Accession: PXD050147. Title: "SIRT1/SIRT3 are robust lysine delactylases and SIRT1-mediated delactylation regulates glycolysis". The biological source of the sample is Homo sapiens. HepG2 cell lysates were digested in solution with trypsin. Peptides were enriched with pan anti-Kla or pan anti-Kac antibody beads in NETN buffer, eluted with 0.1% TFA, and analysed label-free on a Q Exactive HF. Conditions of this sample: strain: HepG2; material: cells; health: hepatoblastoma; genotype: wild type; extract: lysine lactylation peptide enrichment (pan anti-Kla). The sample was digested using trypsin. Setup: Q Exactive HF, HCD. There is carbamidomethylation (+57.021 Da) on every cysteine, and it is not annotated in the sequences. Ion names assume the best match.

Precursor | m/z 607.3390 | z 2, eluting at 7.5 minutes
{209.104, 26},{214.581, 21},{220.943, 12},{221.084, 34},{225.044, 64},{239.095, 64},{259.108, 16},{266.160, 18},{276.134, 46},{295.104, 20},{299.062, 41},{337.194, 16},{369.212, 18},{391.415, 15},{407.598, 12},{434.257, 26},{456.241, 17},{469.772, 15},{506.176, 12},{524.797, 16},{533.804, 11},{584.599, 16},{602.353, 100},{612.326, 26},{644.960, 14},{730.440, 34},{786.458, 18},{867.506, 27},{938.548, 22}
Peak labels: 434.257 (y3 +K(+72.02)SK), 602.353 (y5 +PA), 730.440 (y6 +K), 867.506 (y7 +H), 938.548 (y8 +A), 469.772 (y8++), 533.804 (y9++ +Q), 276.134 (b2 +FQ), 612.326 (b5 +AHK), 524.797 (y9-H2O++), 259.108 (b2-NH3), 209.104 (internal AH), 266.160 (internal HK), 369.212 (internal PAK(+72.02))
Candidates: {"FQAHKPAK(+72.02)SK": "75%", "FQAHKPAKSK(+72.02)": "5%"}
The site of the modification is ambiguous.